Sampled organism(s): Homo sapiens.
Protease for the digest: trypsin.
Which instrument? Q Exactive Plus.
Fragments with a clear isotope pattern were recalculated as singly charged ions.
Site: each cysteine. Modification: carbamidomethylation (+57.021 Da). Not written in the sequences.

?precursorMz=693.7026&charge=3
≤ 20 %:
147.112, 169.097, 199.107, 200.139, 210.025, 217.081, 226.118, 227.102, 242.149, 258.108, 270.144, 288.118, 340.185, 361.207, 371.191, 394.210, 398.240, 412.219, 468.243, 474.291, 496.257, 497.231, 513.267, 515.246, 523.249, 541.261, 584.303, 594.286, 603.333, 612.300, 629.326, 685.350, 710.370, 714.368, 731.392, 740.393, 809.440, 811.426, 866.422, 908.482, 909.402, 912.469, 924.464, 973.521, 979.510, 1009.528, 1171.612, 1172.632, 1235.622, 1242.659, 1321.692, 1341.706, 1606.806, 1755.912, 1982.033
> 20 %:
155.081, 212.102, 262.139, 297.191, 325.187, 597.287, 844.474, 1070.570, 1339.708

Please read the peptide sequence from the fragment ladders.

From precursor m/z 693.7026 and charge 3+, the neutral mass comes to 2078.086 Da.

y ions, from the C-terminus, starting at water plus a proton (19.018):
y1 147.112: +128.094 = K
y2 262.139: +115.027 = D
y3 361.207: +99.068 = V
y4 474.291: +113.084 = L/I
y5 603.333: +129.042 = E
y6 731.392: +128.059 = Q
y7 844.474: +113.082 = L/I
y8 973.521: +129.047 = E
y9 1070.570: +97.049 = P
y10 1171.612: +101.042 = T
y11 1242.659: +71.047 = A
y12 1339.708: +97.049 = P
y ion 1982.033: +642.325 = a stretch that the mass alone does not identify
Between the last y ion and the whole peptide (MH+): 97.06 = P

b series | from N-terminus | start H+ (1.007):
b2 155.081: +154.074 = maybe G + P; order not shown
b3 212.102: +57.021 = G
b4 325.187: +113.085 = L/I
b5 412.219: +87.032 = S
b6 541.261: +129.042 = E
b7 612.300: +71.039 = A
b8 740.393: +128.093 = K
b10 908.482: +168.089 = maybe A + P; order not shown
b11 1009.528: +101.046 = T
b13 1235.622: +226.094 = maybe E + P; order not shown

Between the cleavages of b 155.081 and y 1982.033, by the precursor mass: 57.01 = G

PGGLSEAKPATPEIQEIVDK is the matched peptide, and its calculated mass is 2078.090 Da. The ladders do not distinguish L from I.

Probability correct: 0.99
Peak labels: 147.112 [y1]; 155.081 [b2]; 169.097 [internal PA]; 199.107 [internal TP]; 200.139 [internal AK]; 212.102 [b3]; 217.081 [internal SE]; 227.102 [internal PE]; 242.149 [internal IQ]; 258.108 [internal QE]; 262.139 [y2]; 270.144 [internal PAT]; 288.118 [internal SEA]; 297.191 [a4]; 325.187 [b4]; 340.185 [internal PEI]; 361.207 [y3]; 371.191 [internal EIQ]; 394.210 [b5-H2O]; 398.240 [internal KPAT]; 412.219 [b5]; 468.243 [internal PEIQ]; 474.291 [y4]; 513.267 [a6]; 523.249 [b6-H2O]; 541.261 [b6]; 584.303 [a7]; 594.286 [b7-H2O]; 597.287 [internal PEIQE]; 603.333 [y5]; 612.300 [b7]; 710.370 [internal PEIQEI]; 714.368 [y6-NH3]; 731.392 [y6]; 740.393 [b8]; 844.474 [y7]; 908.482 [b10]; 973.521 [y8]; 1009.528 [b11]; 1070.570 [y9]; 1171.612 [y10]; 1235.622 [b13]; 1242.659 [y11]; 1321.692 [y12-H2O]; 1339.708 [y12]; 1982.033 [y19]